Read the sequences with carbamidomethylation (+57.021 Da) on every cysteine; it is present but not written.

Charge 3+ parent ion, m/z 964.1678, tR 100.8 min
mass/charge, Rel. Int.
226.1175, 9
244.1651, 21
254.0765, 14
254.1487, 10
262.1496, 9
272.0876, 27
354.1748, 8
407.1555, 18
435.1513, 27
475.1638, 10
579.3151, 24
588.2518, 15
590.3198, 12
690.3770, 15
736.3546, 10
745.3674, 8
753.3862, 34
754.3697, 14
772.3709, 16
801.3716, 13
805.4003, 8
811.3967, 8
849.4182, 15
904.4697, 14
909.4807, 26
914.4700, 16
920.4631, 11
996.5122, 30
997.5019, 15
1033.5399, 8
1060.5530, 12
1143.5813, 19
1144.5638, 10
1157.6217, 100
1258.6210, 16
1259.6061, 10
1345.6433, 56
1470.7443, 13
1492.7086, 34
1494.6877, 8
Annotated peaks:
m/z 244.1651: y2
m/z 690.3770: y6
m/z 805.4003: y7
m/z 904.4697: y8
m/z 1060.5530: y10
m/z 1157.6217: y11
m/z 579.3151: y11 2+
m/z 475.1638: b4
m/z 588.2518: b5
m/z 772.3709: b7
m/z 745.3674: b13 2+
m/z 754.3697: b7-H2O
m/z 1258.6210: b23-H2O 2+
m/z 254.1487: int PGV
Best match: SEEEILAISKNFQMIPGVVDGEFLPK (very likely)
Mass error: -0.6 ppm
Matched intensity: 38%
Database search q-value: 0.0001
Species: Mus musculus
Residues the ladder does not order: S1-E4, L6-A7, I8-Q13, M14-I15, G17-V18, G21-L24, P25-K26

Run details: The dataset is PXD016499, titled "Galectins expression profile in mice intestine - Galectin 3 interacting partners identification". The sample is from Mus musculus. Experimental condition: strain: C57BL/6; material: jejunum enterocytes. The peptides result from digestion with trypsin. Fragmentation type: HCD.